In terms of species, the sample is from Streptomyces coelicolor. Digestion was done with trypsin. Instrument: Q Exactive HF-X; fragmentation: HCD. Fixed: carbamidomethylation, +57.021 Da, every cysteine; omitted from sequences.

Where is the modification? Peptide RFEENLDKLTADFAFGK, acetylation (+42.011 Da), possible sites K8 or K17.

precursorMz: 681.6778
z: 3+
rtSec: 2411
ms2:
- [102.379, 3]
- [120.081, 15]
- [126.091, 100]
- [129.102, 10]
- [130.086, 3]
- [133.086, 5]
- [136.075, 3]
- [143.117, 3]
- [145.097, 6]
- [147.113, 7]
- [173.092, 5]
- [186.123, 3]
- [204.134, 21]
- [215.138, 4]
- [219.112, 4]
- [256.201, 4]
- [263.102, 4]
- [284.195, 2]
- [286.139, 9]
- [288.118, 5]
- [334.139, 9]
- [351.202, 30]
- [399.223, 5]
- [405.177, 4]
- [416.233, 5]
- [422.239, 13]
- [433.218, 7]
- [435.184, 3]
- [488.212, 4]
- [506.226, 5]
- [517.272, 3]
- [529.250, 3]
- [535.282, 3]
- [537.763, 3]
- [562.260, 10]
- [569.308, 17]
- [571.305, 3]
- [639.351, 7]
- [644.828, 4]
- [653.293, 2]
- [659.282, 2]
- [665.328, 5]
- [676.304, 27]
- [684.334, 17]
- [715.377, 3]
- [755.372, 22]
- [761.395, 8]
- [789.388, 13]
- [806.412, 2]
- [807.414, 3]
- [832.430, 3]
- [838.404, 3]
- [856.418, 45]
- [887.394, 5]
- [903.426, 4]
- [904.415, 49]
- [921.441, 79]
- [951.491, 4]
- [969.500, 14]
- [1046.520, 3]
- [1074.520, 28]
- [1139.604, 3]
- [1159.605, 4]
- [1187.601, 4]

On the basis of y3 at 351.202, y8 at 856.418 and b8 at 1074.520, the site that fits is K8, not K17. The modification resides on K8; written in full, RFEENLDK(+42.01)LTADFAFGK.

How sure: high, 99%
Fragment matches: 120.081 immonium F, 126.091 immonium K(ac)-NH3, 129.102 y1-H2O, 130.086 y1-NH3, 143.117 immonium K(ac), 145.097 TA-CO internal, 147.113 y1, 173.092 TA internal, 186.123 y2-H2O, 204.134 y2, 215.138 LT internal, 219.112 FA internal, 256.201 K(+42.01)L-CO internal, 263.102 DF internal, 284.195 K(+42.01)L internal, 286.139 DK(+42.01) internal, 288.118 TAD internal, 334.139 ADF internal, 351.202 y3, 399.223 LDK(+42.01) internal, 405.177 ADFA internal, 422.239 y4, 433.218 b3, 435.184 TADF internal, 529.250 b8-NH3++, 537.763 b8++, 562.260 b4, 569.308 y5, 644.828 b10++, 659.282 b5-NH3, 676.304 b5, 684.334 y6, 755.372 y7, 761.395 a6, 789.388 b6, 838.404 y8-H2O, 856.418 y8, 887.394 b7-NH3, 904.415 b7, 951.491 y9-H2O, 969.500 y9, 1046.520 a8, 1074.520 b8, 1139.604 y10, 1159.605 a9, 1187.601 b9